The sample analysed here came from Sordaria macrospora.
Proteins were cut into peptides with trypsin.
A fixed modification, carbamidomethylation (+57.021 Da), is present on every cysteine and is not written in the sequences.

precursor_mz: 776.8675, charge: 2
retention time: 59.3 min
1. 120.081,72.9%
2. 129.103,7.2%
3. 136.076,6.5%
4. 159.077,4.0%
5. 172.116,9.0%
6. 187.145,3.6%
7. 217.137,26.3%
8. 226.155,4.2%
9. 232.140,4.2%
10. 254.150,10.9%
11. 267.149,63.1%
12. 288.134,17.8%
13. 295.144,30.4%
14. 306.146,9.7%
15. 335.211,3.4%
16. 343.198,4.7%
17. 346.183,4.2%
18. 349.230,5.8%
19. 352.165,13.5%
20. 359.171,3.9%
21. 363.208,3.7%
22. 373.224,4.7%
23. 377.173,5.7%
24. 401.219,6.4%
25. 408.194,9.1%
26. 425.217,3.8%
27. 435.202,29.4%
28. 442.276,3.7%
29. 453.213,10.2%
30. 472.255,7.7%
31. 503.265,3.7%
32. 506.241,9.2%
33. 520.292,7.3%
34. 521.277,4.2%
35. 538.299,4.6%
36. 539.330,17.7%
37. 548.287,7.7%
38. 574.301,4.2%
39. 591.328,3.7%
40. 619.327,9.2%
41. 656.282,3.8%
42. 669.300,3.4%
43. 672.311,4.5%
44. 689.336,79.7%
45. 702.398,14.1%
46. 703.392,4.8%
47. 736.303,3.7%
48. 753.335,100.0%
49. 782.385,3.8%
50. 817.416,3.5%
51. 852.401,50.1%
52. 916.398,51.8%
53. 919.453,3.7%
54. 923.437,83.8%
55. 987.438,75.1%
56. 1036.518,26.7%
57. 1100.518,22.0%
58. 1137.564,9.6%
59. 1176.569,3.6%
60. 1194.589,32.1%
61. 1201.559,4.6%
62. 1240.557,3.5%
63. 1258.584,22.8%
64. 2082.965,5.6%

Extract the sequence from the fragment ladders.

From precursor m/z 776.8675 and charge 2+, the neutral mass comes to 1551.720 Da.

The y ladder begins at 19.018 (water plus a proton) and is read from the C-terminus:
y2 232.140: +213.122 = possibly G + R, or N + V (order not shown)
y3 346.183: +114.043 = N
y5 656.282: +310.099 = possibly M(+15.99) + Y (order not shown)
y6 753.335: +97.053 = P
y7 916.398: +163.063 = Y
y8 987.438: +71.040 = A
y9 1100.518: +113.080 = L/I
y10 1201.559: +101.041 = T
y11 1258.584: +57.025 = G
Mass difference, last y ion to MH+: 294.14 = a mass that would fit F + F

b series, reading in from the N-terminus, initial value a proton (1.007):
b2 295.144: +294.137 = a mass that would fit F + F
b3 352.165: +57.021 = G
b4 453.213: +101.048 = T

Sequence with mass gaps: {294.137}GTLAYP{310.099}N{213.122}. I and L are not distinguished.

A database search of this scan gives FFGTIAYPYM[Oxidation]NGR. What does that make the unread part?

294.137 Da is FF, whose residues add up to 294.137.
310.099 Da is YM[Oxidation], whose residues add up to 310.099.
213.122 Da is GR, whose residues add up to 213.123.
The whole peptide comes to 1551.718 Da, against 1551.720 measured.

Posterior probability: 0.99
Fragment assignments: 120.081 [Imm-F], 136.076 [Imm-Y], 159.077 [int(GT)], 232.140 [y2], 267.149 [a2], 288.134 [int(FGT-H2O)], 295.144 [b2], 306.146 [int(FGT)], 343.198 [int(GTIA)], 346.183 [y3], 352.165 [b3], 377.173 [y6++], 425.217 [a4], 435.202 [b4-H2O], 453.213 [b4], 548.287 [b5-H2O], 619.327 [b6-H2O], 656.282 [y5], 689.336 [y6-CH4SO], 736.303 [y6-NH3], 753.335 [y6], 782.385 [b7-H2O], 852.401 [y7-CH4SO], 916.398 [y7], 923.437 [y8-CH4SO], 987.438 [y8], 1036.518 [y9-CH4SO], 1100.518 [y9], 1137.564 [y10-CH4SO], 1194.589 [y11-CH4SO], 1201.559 [y10], 1258.584 [y11]